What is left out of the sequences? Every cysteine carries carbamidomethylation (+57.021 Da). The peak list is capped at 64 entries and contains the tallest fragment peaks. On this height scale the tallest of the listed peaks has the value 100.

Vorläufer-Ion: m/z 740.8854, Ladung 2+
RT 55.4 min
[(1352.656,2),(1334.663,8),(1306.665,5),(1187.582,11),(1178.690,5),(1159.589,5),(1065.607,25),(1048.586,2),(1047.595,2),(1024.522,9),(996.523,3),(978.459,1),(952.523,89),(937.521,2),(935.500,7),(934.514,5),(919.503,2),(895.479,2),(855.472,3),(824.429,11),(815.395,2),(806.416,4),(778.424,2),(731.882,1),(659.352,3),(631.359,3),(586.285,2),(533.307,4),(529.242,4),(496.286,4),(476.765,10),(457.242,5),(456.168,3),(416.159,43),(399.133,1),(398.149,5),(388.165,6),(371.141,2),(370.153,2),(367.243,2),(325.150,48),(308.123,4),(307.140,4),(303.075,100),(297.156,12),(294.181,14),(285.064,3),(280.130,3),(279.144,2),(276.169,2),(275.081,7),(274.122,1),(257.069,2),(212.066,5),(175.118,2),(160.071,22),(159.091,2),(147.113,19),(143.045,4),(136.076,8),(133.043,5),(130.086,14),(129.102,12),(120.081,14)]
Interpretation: (fo)-NCLLPLREYFK
Est. probability: 90%
PTMs: formylation on the N-terminus
Molecular formula: C68H105N17O18S
Intensity explained: 78%
Backbone bonds with an ion: 9 of 10
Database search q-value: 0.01
From protein: DNA (cytosine-5)-methyltransferase 3-like (Dnmt3l, Q9CWR8)
Species: Mus musculus
Measured neutral mass: 1479.756 Da
Residues the ladder does not order: L6-R7
Peak assignments:
y1	147.113
y2	294.181
y3	457.242
y4	586.285
y6	855.472
y7	952.523
y7 2+	476.765
y8	1065.607
y8 2+	533.307
y9	1178.690
b1	143.045
b2	303.075
b3	416.159
b4	529.242
b7	895.479
b8	1024.522
b9	1187.582
b10	1334.663
y1-H2O	129.102
y1-NH3	130.086
y2-H2O	276.169
y7-H2O	934.514
y7-NH3	935.500
y8-H2O	1047.595
y8-NH3	1048.586
b2-H2O	285.064
b3-H2O	398.149
b3-NH3	399.133
a2	275.081
a3	388.165
a8	996.523
a9	1159.589
a10	1306.665
parent-H2O 2+	731.882
CL internal	274.122
PLR internal	367.243
PLRE internal	496.286
PLREY internal	659.352
PLREYF internal	806.416
imm(F)	120.081
imm(C(cam))	133.043
imm(Y)	136.076

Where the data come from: Sample species: Mus musculus. Sample conditions: strain: embryonic stem cells; material: FLAG immunoprecipitate, gel band near 50 kDa; extract: anti-FLAG immunoprecipitation, in-gel trypsin/LysC digest. The protease used was trypsin. The instrument was Q Exactive.